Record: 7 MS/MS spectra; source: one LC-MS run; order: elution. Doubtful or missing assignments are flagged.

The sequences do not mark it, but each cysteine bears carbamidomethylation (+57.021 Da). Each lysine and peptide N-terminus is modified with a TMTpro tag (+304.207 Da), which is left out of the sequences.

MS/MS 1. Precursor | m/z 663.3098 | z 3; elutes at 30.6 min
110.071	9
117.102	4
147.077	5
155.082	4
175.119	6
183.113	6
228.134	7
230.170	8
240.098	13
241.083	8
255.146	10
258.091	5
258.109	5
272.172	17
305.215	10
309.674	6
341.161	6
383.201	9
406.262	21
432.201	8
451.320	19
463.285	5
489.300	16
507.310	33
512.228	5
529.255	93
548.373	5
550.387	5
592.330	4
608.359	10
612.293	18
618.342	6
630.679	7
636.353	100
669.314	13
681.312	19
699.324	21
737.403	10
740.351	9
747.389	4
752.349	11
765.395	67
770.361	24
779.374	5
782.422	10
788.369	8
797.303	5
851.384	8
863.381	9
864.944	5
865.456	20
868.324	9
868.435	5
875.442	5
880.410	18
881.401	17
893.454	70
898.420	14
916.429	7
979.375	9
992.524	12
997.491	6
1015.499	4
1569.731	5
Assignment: TTEEQVQAST[Phospho]PCPR [probable, 95%]
Formula: C72[13C]7H132N21[15N]2O32PS; Calculated monoisotopic mass: 1986.9043 Da; Observed mass: 1986.908 Da
Fragment assignments:
110.071	9	unassigned
117.102	4	unassigned
147.077	5	unassigned
155.082	4	unassigned
175.119	6	y(1)
183.113	6	unassigned
228.134	7	internal-QV
230.170	8	unassigned
240.098	13	internal-EQ-H2O
241.083	8	unassigned
255.146	10	y(2)-NH3
258.091	5	internal-PC
258.109	5	internal-EQ
272.172	17	y(2)
305.215	10	tag ion
309.674	6	unassigned
341.161	6	unassigned
383.201	9	unassigned
406.262	21	b(1)
432.201	8	y(3)
451.320	19	unassigned
463.285	5	unassigned
489.300	16	b(2)-H2O
507.310	33	b(2)
512.228	5	y(4)-NH3
529.255	93	y(4)
548.373	5	unassigned
550.387	5	unassigned
592.330	4	unassigned
608.359	10	a(3)
612.293	18	y(5)-H3PO4
618.342	6	b(3)-H2O
630.679	7	unassigned
636.353	100	b(3)
669.314	13	unassigned
681.312	19	unassigned
699.324	21	y(6)-H3PO4
737.403	10	a(4)
740.351	9	unassigned
747.389	4	b(4)-H2O
752.349	11	unassigned
765.395	67	b(4)
770.361	24	y(7)-H3PO4
779.374	5	unassigned
782.422	10	unassigned
788.369	8	unassigned
797.303	5	y(6)
851.384	8	unassigned
863.381	9	unassigned
864.944	5	unassigned
865.456	20	a(5)
868.324	9	unassigned
868.435	5	unassigned
875.442	5	b(5)-H2O
880.410	18	unassigned
881.401	17	unassigned
893.454	70	b(5)
898.420	14	y(8)-H3PO4
916.429	7	unassigned
979.375	9	y(8)-NH3
992.524	12	b(6)
997.491	6	y(9)-H3PO4
1015.499	4	unassigned
1569.731	5	unassigned

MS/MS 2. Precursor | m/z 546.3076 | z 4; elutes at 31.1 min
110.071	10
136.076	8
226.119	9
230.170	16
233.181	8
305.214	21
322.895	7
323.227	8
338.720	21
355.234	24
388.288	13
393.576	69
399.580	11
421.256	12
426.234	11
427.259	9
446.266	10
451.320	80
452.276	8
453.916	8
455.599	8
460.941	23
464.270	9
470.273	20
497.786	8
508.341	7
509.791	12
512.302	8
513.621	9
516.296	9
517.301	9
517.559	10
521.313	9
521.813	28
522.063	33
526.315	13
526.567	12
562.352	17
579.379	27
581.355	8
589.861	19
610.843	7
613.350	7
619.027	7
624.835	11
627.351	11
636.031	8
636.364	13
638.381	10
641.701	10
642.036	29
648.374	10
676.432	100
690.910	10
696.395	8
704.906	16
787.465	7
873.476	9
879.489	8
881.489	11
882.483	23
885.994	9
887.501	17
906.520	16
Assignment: RTKS[Phospho]DTEPQK [possible, 55%] / RT[Phospho]KSDTEPQK [unlikely, 30%]
Observed mass: 2181.201 Da
Fragment assignments for the leading candidate:
110.071	10	unassigned
136.076	8	unassigned
226.119	9	unassigned
230.170	16	unassigned
233.181	8	unassigned
305.214	21	tag ion
322.895	7	unassigned
323.227	8	unassigned
338.720	21	y(3)²⁺
355.234	24	unassigned
388.288	13	unassigned
393.576	69	unassigned
399.580	11	unassigned
421.256	12	unassigned
426.234	11	b(5)³⁺
427.259	9	unassigned
446.266	10	unassigned
451.320	80	y(1)
452.276	8	unassigned
453.916	8	unassigned
455.599	8	unassigned
460.941	23	unassigned
464.270	9	unassigned
470.273	20	unassigned
497.786	8	unassigned
508.341	7	unassigned
509.791	12	unassigned
512.302	8	unassigned
513.621	9	unassigned
516.296	9	unassigned
517.301	9	unassigned
517.559	10	unassigned
521.313	9	unassigned
521.813	28	parent-H3PO4⁴⁺
522.063	33	parent-H3PO4⁴⁺ M+1
526.315	13	unassigned
526.567	12	unassigned
562.352	17	y(2)-NH3
579.379	27	y(2)
581.355	8	unassigned
589.861	19	b(5)-H3PO4²⁺
610.843	7	unassigned
613.350	7	unassigned
619.027	7	unassigned
624.835	11	unassigned
627.351	11	unassigned
636.031	8	unassigned
636.364	13	unassigned
638.381	10	unassigned
641.701	10	unassigned
642.036	29	unassigned
648.374	10	unassigned
676.432	100	y(3)
690.910	10	unassigned
696.395	8	unassigned
704.906	16	b(7)-H3PO4²⁺
787.465	7	y(4)-H2O
873.476	9	unassigned
879.489	8	unassigned
881.489	11	unassigned
882.483	23	unassigned
885.994	9	unassigned
887.501	17	unassigned
906.520	16	y(5)

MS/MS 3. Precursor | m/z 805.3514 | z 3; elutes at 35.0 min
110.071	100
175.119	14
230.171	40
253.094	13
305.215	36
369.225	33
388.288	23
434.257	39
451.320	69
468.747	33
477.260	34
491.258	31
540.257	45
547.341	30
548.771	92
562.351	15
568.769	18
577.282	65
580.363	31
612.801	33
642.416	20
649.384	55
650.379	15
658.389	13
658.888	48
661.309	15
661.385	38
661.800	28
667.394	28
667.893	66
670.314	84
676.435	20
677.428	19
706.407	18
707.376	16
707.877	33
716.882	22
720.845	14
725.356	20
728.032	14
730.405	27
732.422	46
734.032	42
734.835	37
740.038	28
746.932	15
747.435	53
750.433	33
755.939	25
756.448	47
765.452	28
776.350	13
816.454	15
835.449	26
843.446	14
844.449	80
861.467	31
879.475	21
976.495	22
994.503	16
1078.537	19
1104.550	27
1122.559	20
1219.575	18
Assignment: ELNS[Phospho]NHDGADETS[Phospho]EK [likely, 65%] / ELNS[Phospho]NHDGADET[Phospho]SEK [unlikely, 30%]
Observed mass: 2413.032 Da
Fragment assignments for the leading candidate:
110.071	100	immonium H
175.119	14	unassigned
230.171	40	unassigned
253.094	13	internal-HD
305.215	36	tag ion
369.225	33	unassigned
388.288	23	unassigned
434.257	39	b(1)
451.320	69	y(1)
468.747	33	unassigned
477.260	34	unassigned
491.258	31	b(6)-H3PO4²⁺
540.257	45	unassigned
547.341	30	b(2)
548.771	92	b(7)-H3PO4²⁺
562.351	15	y(2)-H2O
568.769	18	unassigned
577.282	65	b(8)-H3PO4²⁺
580.363	31	y(2)
612.801	33	b(9)-H3PO4²⁺
642.416	20	unassigned
649.384	55	y(3)-H3PO4
650.379	15	unassigned
658.389	13	unassigned
658.888	48	unassigned
661.309	15	unassigned
661.385	38	b(3)
661.800	28	unassigned
667.394	28	unassigned
667.893	66	unassigned
670.314	84	b(10)-H3PO4²⁺
676.435	20	unassigned
677.428	19	unassigned
706.407	18	unassigned
707.376	16	unassigned
707.877	33	unassigned
716.882	22	unassigned
720.845	14	unassigned
725.356	20	unassigned
728.032	14	unassigned
730.405	27	b(4)-H3PO4
732.422	46	unassigned
734.032	42	unassigned
734.835	37	b(11)-H3PO4²⁺
740.038	28	unassigned
746.932	15	unassigned
747.435	53	unassigned
750.433	33	y(4)-H3PO4
755.939	25	unassigned
756.448	47	unassigned
765.452	28	unassigned
776.350	13	unassigned
816.454	15	unassigned
835.449	26	unassigned
843.446	14	unassigned
844.449	80	b(5)-H3PO4
861.467	31	unassigned
879.475	21	y(5)-H3PO4
976.495	22	unassigned
994.503	16	y(6)-H3PO4
1078.537	19	unassigned
1104.550	27	unassigned
1122.559	20	y(8)-H3PO4
1219.575	18	unassigned

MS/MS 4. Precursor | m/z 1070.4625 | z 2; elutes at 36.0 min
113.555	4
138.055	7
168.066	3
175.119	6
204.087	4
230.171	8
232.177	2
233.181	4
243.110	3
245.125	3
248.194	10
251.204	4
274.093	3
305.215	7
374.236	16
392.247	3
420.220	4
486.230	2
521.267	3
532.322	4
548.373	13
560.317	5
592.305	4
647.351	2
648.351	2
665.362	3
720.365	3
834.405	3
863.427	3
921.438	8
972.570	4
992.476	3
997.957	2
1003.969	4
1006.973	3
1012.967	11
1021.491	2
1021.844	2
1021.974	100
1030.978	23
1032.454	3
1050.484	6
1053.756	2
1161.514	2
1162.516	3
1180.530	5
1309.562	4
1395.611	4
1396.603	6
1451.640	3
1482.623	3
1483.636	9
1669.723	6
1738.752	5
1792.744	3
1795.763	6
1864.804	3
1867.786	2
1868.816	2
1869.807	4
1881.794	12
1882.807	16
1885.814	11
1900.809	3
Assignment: S[Phospho]WSSEEESNQATGTSR [likely, 80%] / SWS[Phospho]SEEESNQATGTSR [unlikely, 10%] / SWSS[Phospho]EEESNQATGTSR [unlikely, 10%]
Observed mass: 2138.910 Da
Fragment assignments for the leading candidate:
113.555	4	unassigned
138.055	7	unassigned
168.066	3	unassigned
175.119	6	y(1)
204.087	4	unassigned
230.171	8	unassigned
232.177	2	unassigned
233.181	4	unassigned
243.110	3	unassigned
245.125	3	y(2)-NH3
248.194	10	unassigned
251.204	4	unassigned
274.093	3	unassigned
305.215	7	tag ion
374.236	16	unassigned
392.247	3	unassigned
420.220	4	y(4)
486.230	2	unassigned
521.267	3	y(5)
532.322	4	unassigned
548.373	13	unassigned
560.317	5	b(2)-H3PO4
592.305	4	y(6)
647.351	2	b(3)-H3PO4
648.351	2	unassigned
665.362	3	unassigned
720.365	3	y(7)
834.405	3	y(8)
863.427	3	b(5)-H3PO4
921.438	8	y(9)
972.570	4	unassigned
992.476	3	unassigned
997.957	2	unassigned
1003.969	4	unassigned
1006.973	3	unassigned
1012.967	11	unassigned
1021.491	2	unassigned
1021.844	2	unassigned
1021.974	100	unassigned
1030.978	23	unassigned
1032.454	3	unassigned
1050.484	6	y(10)
1053.756	2	unassigned
1161.514	2	y(11)-H2O
1162.516	3	y(11)-H2O M+1
1180.530	5	unassigned
1309.562	4	unassigned
1395.611	4	y(13)
1396.603	6	y(13) M+1
1451.640	3	unassigned
1482.623	3	y(14)
1483.636	9	unassigned
1669.723	6	unassigned
1738.752	5	unassigned
1792.744	3	unassigned
1795.763	6	unassigned
1864.804	3	unassigned
1867.786	2	unassigned
1868.816	2	unassigned
1869.807	4	unassigned
1881.794	12	unassigned
1882.807	16	unassigned
1885.814	11	unassigned
1900.809	3	unassigned

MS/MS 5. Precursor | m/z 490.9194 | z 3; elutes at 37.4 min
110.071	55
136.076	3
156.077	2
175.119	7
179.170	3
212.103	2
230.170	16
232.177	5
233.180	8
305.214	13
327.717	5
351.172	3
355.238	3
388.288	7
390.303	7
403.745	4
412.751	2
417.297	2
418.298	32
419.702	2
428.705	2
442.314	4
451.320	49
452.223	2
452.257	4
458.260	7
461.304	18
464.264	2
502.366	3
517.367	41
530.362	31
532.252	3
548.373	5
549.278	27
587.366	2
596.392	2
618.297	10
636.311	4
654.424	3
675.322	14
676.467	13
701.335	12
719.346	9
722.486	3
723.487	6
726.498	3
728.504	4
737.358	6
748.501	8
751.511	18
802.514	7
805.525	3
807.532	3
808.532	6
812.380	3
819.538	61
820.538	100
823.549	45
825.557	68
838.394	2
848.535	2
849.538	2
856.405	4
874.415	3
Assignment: LVHT[Phospho]SPNYR [likely, 65%] / LVHTS[Phospho]PNYR [unlikely, 35%]
Observed mass: 1469.736 Da
Fragment assignments for the leading candidate:
110.071	55	immonium H
136.076	3	immonium Y
156.077	2	unassigned
175.119	7	y(1)
179.170	3	unassigned
212.103	2	unassigned
230.170	16	unassigned
232.177	5	unassigned
233.180	8	unassigned
305.214	13	tag ion
327.717	5	b(3)²⁺
351.172	3	unassigned
355.238	3	unassigned
388.288	7	unassigned
390.303	7	a(1)
403.745	4	unassigned
412.751	2	b(5)-H3PO4²⁺
417.297	2	unassigned
418.298	32	b(1)
419.702	2	unassigned
428.705	2	y(7)-H3PO4²⁺
442.314	4	unassigned
451.320	49	unassigned
452.223	2	y(3)
452.257	4	unassigned
458.260	7	parent-H3PO4³⁺
461.304	18	unassigned
464.264	2	unassigned
502.366	3	unassigned
517.367	41	b(2)
530.362	31	unassigned
532.252	3	y(4)-NH3
548.373	5	unassigned
549.278	27	y(4)
587.366	2	unassigned
596.392	2	unassigned
618.297	10	y(5)-H2O
636.311	4	y(5)
654.424	3	b(3)
675.322	14	unassigned
676.467	13	unassigned
701.335	12	unassigned
719.346	9	y(6)-H3PO4
722.486	3	unassigned
723.487	6	unassigned
726.498	3	unassigned
728.504	4	unassigned
737.358	6	unassigned
748.501	8	unassigned
751.511	18	unassigned
802.514	7	unassigned
805.525	3	unassigned
807.532	3	unassigned
808.532	6	unassigned
812.380	3	unassigned
819.538	61	unassigned
820.538	100	unassigned
823.549	45	unassigned
825.557	68	unassigned
838.394	2	unassigned
848.535	2	unassigned
849.538	2	unassigned
856.405	4	y(7)-H3PO4
874.415	3	unassigned

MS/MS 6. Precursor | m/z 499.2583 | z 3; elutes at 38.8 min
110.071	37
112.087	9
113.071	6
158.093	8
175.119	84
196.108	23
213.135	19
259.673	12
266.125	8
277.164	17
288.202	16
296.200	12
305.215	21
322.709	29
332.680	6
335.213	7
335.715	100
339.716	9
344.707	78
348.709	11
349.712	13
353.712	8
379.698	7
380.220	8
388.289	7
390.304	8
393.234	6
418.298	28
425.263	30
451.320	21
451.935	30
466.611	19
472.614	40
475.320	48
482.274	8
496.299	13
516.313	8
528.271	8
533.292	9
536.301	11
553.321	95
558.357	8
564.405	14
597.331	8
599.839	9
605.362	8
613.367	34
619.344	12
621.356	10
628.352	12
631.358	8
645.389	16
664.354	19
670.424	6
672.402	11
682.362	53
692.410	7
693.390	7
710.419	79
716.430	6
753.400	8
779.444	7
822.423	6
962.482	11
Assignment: LGTS[Phospho]AEGAHLR [likely, 80%] / LGT[Phospho]SAEGAHLR [unlikely, 20%]
Observed mass: 1494.753 Da
Fragment assignments for the leading candidate:
110.071	37	immonium H
112.087	9	immonium R-NH3
113.071	6	unassigned
158.093	8	y(1)-NH3
175.119	84	y(1)
196.108	23	unassigned
213.135	19	y(3)²⁺
259.673	12	unassigned
266.125	8	internal-GAH
277.164	17	y(5)²⁺
288.202	16	y(2)
296.200	12	unassigned
305.215	21	tag ion
322.709	29	unassigned
332.680	6	y(6)-H2O²⁺
335.213	7	unassigned
335.715	100	unassigned
339.716	9	unassigned
344.707	78	unassigned
348.709	11	unassigned
349.712	13	unassigned
353.712	8	unassigned
379.698	7	unassigned
380.220	8	unassigned
388.289	7	unassigned
390.304	8	a(1)
393.234	6	unassigned
418.298	28	b(1)
425.263	30	y(3)
451.320	21	unassigned
451.935	30	unassigned
466.611	19	unassigned
472.614	40	unassigned
475.320	48	b(2)
482.274	8	unassigned
496.299	13	y(4)
516.313	8	unassigned
528.271	8	unassigned
533.292	9	unassigned
536.301	11	unassigned
553.321	95	y(5)
558.357	8	b(3)-H2O
564.405	14	unassigned
597.331	8	unassigned
599.839	9	unassigned
605.362	8	unassigned
613.367	34	unassigned
619.344	12	unassigned
621.356	10	unassigned
628.352	12	unassigned
631.358	8	unassigned
645.389	16	b(4)-H3PO4
664.354	19	y(6)-H2O
670.424	6	unassigned
672.402	11	unassigned
682.362	53	y(6)
692.410	7	unassigned
693.390	7	unassigned
710.419	79	unassigned
716.430	6	b(5)-H3PO4
753.400	8	y(7)
779.444	7	unassigned
822.423	6	y(8)-H3PO4
962.482	11	unassigned

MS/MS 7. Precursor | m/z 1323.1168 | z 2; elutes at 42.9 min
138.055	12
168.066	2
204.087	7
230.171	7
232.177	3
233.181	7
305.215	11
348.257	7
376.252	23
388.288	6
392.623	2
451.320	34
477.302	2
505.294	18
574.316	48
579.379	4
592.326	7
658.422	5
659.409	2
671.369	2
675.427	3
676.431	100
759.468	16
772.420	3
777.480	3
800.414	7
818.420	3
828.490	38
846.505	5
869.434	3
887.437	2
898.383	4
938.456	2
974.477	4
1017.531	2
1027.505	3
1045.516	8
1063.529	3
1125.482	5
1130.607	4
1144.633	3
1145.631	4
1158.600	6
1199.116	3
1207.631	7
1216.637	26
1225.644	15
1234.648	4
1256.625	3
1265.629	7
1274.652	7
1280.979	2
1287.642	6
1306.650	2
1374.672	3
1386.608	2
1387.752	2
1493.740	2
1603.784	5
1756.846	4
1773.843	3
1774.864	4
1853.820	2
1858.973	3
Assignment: AES[Phospho]PESSAIESTQST[Phospho]PQK [possible, 45%] / AES[Phospho]PESSAIESTQS[Phospho]TPQK [unlikely, 30%] / AESPES[Phospho]SAIESTQST[Phospho]PQK [unlikely, 10%] / AESPES[Phospho]SAIESTQS[Phospho]TPQK [unlikely, 10%]
Observed mass: 2644.219 Da
Fragment assignments for the leading candidate:
138.055	12	unassigned
168.066	2	unassigned
204.087	7	unassigned
230.171	7	unassigned
232.177	3	unassigned
233.181	7	unassigned
305.215	11	tag ion
348.257	7	a(1)
376.252	23	b(1)
388.288	6	unassigned
392.623	2	unassigned
451.320	34	y(1)
477.302	2	a(2)
505.294	18	b(2)
574.316	48	b(3)-H3PO4
579.379	4	y(2)
592.326	7	unassigned
658.422	5	y(3)-H2O
659.409	2	y(3)-NH3
671.369	2	b(4)-H3PO4
675.427	3	unassigned
676.431	100	y(3)
759.468	16	y(4)-H3PO4
772.420	3	unassigned
777.480	3	unassigned
800.414	7	b(5)-H3PO4
818.420	3	unassigned
828.490	38	unassigned
846.505	5	y(5)-H3PO4
869.434	3	unassigned
887.437	2	b(6)-H3PO4
898.383	4	b(5)
938.456	2	unassigned
974.477	4	b(7)-H3PO4
1017.531	2	unassigned
1027.505	3	unassigned
1045.516	8	b(8)-H3PO4
1063.529	3	unassigned
1125.482	5	b(8)-H2O
1130.607	4	unassigned
1144.633	3	unassigned
1145.631	4	unassigned
1158.600	6	b(9)-H3PO4
1199.116	3	unassigned
1207.631	7	unassigned
1216.637	26	unassigned
1225.644	15	unassigned
1234.648	4	unassigned
1256.625	3	unassigned
1265.629	7	unassigned
1274.652	7	unassigned
1280.979	2	unassigned
1287.642	6	b(10)-H3PO4
1306.650	2	unassigned
1374.672	3	b(11)-H3PO4
1386.608	2	unassigned
1387.752	2	unassigned
1493.740	2	unassigned
1603.784	5	b(13)-H3PO4
1756.846	4	unassigned
1773.843	3	unassigned
1774.864	4	unassigned
1853.820	2	unassigned
1858.973	3	unassigned

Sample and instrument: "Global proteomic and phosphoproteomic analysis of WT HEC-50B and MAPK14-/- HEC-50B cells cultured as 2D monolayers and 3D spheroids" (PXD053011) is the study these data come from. Organism(s): Homo sapiens. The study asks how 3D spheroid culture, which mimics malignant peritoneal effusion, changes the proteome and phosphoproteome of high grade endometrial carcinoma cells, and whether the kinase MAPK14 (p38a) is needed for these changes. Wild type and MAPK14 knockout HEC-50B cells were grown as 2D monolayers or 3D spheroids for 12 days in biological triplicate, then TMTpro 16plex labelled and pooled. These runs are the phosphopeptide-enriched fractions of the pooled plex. Sample details: strain: HEC-50B; material: cells; time: 12 days culture; extract: phosphopeptides (Fe-NTA enrichment); mixed conditions: wild type and MAPK14 knockout, 2D monolayer and 3D spheroid; fraction: 3. For digestion, trypsin was used. Spectra from Orbitrap Exploris 480, fragmentation method HCD.